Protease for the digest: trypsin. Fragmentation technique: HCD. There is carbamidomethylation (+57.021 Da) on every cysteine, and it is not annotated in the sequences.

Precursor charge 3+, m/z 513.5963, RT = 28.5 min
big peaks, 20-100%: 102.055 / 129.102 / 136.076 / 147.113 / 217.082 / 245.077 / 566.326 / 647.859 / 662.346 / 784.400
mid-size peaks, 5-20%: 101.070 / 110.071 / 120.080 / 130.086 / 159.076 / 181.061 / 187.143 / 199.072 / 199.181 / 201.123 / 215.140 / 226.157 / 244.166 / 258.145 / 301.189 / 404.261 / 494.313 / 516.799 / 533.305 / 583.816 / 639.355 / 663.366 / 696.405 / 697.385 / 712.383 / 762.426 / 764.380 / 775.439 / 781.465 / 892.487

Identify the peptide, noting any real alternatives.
{"DEYVRTLEETRK": "very high"}

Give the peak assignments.
102.055 immonium E, 129.102 y1-18, 130.086 y1-17, 136.076 immonium Y, 147.113 y1, 187.143 internal TL-28, 215.140 internal TL, 217.082 a2, 245.077 b2, 404.261 y3, 516.799 y8^2+, 533.305 y4, 566.326 y9^2+, 647.859 y10^2+, 662.346 y5, 712.383 y11^2+, 775.439 y6

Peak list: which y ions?
y1, y3, y4, y5, y6, y8, y9, y10 and y11.

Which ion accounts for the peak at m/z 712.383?
Assignment for m/z 712.383: y11^2+, i.e. the last 11 residues (EYVRTLEETRK), charge 2+.

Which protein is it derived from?
TATA element modulatory factor (TMF1, P82094), residues 875 to 886.